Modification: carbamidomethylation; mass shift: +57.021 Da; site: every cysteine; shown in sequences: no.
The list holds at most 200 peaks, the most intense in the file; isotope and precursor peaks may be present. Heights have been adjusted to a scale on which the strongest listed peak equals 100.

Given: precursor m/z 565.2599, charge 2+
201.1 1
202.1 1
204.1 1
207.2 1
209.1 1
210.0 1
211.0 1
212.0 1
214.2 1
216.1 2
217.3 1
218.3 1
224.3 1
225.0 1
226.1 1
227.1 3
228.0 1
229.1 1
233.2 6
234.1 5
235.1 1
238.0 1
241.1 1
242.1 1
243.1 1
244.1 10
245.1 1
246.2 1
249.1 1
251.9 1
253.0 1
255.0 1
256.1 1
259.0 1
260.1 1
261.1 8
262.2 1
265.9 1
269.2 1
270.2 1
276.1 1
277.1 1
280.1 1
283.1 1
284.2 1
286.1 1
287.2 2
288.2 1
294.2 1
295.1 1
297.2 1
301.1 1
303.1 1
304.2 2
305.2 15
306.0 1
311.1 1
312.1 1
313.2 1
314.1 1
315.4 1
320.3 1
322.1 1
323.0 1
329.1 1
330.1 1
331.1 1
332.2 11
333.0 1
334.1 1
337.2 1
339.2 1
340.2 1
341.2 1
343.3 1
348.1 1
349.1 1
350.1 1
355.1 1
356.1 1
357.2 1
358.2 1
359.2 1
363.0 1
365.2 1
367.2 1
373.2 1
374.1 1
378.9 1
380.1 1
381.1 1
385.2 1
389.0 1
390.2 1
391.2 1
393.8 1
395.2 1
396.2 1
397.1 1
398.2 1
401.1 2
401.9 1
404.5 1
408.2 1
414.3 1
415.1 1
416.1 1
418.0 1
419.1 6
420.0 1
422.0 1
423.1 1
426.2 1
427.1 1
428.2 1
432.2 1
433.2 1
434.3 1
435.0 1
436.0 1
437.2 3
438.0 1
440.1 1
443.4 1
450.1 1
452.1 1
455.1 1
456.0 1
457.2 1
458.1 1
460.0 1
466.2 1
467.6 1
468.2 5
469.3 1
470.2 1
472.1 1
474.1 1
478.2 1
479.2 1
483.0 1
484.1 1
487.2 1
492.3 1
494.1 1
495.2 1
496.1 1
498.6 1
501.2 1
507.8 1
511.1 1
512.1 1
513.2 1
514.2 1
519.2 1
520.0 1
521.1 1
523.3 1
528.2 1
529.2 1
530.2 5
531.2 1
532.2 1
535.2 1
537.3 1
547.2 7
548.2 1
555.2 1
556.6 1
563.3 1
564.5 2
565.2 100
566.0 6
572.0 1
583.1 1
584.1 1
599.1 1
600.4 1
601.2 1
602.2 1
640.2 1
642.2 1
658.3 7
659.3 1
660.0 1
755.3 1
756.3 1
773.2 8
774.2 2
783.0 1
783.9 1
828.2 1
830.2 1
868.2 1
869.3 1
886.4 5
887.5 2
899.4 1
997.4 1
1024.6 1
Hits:
1. DQIDGAPEER 0.99
Calculated monoisotopic mass: 1128.5047 Da
Precursor error: +0.5 ppm
Matched intensity: 21%
Cleavages seen: 6 of 9
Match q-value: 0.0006
Taxon: Bacillus subtilis
Neutral mass: 1128.505 Da
Peptide ends: one end was not made by the enzyme
Stretches of unproven order: D1-Q2, P7-E8, E9-R10
Peak identities:
  216.1 a2
  226.1 b2-H2O
  227.1 b2-NH3
  244.1 b2
  286.1 y2-H2O
  287.2 y2-NH3
  304.2 y2
  340.2 b3-NH3
  357.2 b3
  358.2 b3 iso1
  501.2 a5
  513.2 y4-NH3
  514.2 y4-NH3 iso1
  529.2 b5
  530.2 y4
  531.2 y4 iso1
  601.2 y5
  602.2 y5 iso1
  658.3 y6
  659.3 y6 iso1
  755.3 y7-H2O
  773.2 y7
  774.2 y7 iso1
  886.4 y8
  887.5 y8 iso1

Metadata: The sample was obtained from Bacillus subtilis subsp. subtilis NCIB 3610 = ATCC 6051 = DSM 10. Experimental condition: strain: NCIB 3610; material: pellicle biofilm cells; time: 28 h. Enzyme: trypsin. Fragmented using HCD. Low-resolution MS/MS; allow 0.5 m/z on fragment masses.